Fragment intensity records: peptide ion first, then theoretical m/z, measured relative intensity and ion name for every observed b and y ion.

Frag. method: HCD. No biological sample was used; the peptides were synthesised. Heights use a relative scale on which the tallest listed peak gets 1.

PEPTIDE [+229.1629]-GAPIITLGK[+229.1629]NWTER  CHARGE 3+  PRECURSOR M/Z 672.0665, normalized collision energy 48
175.119  0.51 "y1"
203.108  0.02 "y3^2+"
287.192  0.72 "b1"
304.162  0.06 "y2"
358.229  1.00 "b2"
405.209  0.05 "y3"
455.282  0.15 "b3"
568.366  0.37 "b4"
591.289  0.05 "y4"
655.434  0.01 "b9^2+"
667.375  0.01 "y9^2+"
681.450  0.10 "b5"
705.331  0.02 "y5"
712.456  0.01 "b10^2+"
782.497  0.05 "b6"
895.581  0.01 "b7"
952.603  0.01 "b8"
1119.611  0.03 "y7"
1232.695  0.02 "y8"
1333.743  0.02 "y9"

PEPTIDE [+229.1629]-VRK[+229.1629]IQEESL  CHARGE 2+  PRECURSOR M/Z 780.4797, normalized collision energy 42
132.102  0.13 "y1"
219.134  0.20 "y2"
329.239  0.42 "b1"
478.344  0.29 "b4^2+"
485.340  0.74 "b2"
542.374  0.56 "b5^2+"
606.895  0.95 "b6^2+"
671.416  1.00 "b7^2+"
714.932  0.49 "b8^2+"
1075.620  0.18 "y7"
1231.721  0.09 "y8"

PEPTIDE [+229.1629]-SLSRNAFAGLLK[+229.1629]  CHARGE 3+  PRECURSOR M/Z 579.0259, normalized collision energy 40
245.184  0.02 "y2^2+"
317.202  0.20 "b1"
337.213  0.29 "b4^2+"
376.276  1.00 "y1"
394.235  0.17 "b5^2+"
429.753  0.12 "b6^2+"
430.286  0.25 "b2"
489.360  0.79 "y2"
503.288  0.13 "b7^2+"
517.318  0.22 "b3"
538.806  0.14 "b8^2+"
567.317  0.47 "b9^2+"
602.444  0.18 "y3"
623.859  0.32 "b10^2+"
653.396  0.05 "y10^2+"
659.465  0.73 "y4"
673.419  0.05 "b4"
680.401  0.13 "b11^2+"
709.938  0.07 "y11^2+"
730.502  0.56 "y5"
787.462  0.04 "b5"
858.500  0.04 "b6"
877.571  0.20 "y6"
948.608  0.10 "y7"
1005.568  0.05 "b7"
1062.651  0.12 "y8"
1076.605  0.04 "b8"
1133.626  0.17 "b9"
1246.711  0.13 "b10"
1359.795  0.06 "b11"

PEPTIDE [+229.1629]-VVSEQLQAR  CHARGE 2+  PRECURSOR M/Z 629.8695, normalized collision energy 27
175.119  0.66 "y1"
246.156  0.10 "y2"
329.239  1.00 "b1"
374.215  0.07 "y3"
428.307  0.42 "b2"
487.299  0.07 "y4"
515.339  0.11 "b3"
615.357  0.39 "y5"
644.382  0.36 "b4"
772.440  0.28 "b5"
831.432  0.29 "y7"
885.524  0.21 "b6"
930.500  0.58 "y8"
1013.583  0.12 "b7"
1084.620  0.16 "b8"

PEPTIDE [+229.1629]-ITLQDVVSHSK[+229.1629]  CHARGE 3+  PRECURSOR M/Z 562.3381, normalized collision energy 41
300.687  0.17 "y3^2+"
343.254  0.15 "b1"
344.203  0.09 "y4^2+"
376.276  0.25 "y1"
393.737  0.02 "y5^2+"
444.302  0.30 "b2"
463.308  0.76 "y2"
557.386  0.31 "b3"
600.367  0.22 "y3"
685.445  0.13 "b4"
687.399  0.35 "y4"
786.467  0.11 "y5"
800.472  1.00 "b5"
885.536  0.01 "y6"
899.540  0.20 "b6"
998.608  0.05 "b7"
1000.562  0.02 "y7"
1085.640  0.02 "b8"

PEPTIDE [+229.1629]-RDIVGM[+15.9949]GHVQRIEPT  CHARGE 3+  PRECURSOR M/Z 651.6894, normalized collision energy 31
217.118  1.00 "y2"
251.153  0.27 "b2^2+"
490.270  0.09 "y8^2+"
556.298  0.27 "b8^2+"
605.832  0.09 "b9^2+"
743.405  0.27 "y6"
842.473  0.27 "y7"
868.975  0.55 "b13^2+"

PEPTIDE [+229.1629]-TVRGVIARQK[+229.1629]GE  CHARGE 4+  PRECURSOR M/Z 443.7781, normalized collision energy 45
148.060  0.19 "y1"
205.082  0.15 "y2"
293.697  0.31 "b3^2+"
322.208  0.22 "b4^2+"
331.218  1.00 "b1"
361.571  0.09 "b8^3+"
371.742  0.45 "b5^2+"
423.753  0.04 "y5^2+"
428.284  0.56 "b6^2+"
430.286  0.49 "b2"
459.272  0.37 "y6^2+"
463.803  0.34 "b7^2+"
481.298  0.09 "y11^3+"
515.814  0.51 "y7^2+"
541.853  0.29 "b8^2+"
542.351  0.24 "b11^3+"
562.340  0.35 "y3"
565.348  0.11 "y8^2+"
593.859  0.43 "y9^2+"
605.883  0.23 "b9^2+"
690.398  0.17 "y4"
742.477  0.05 "b5"
926.598  0.05 "b7"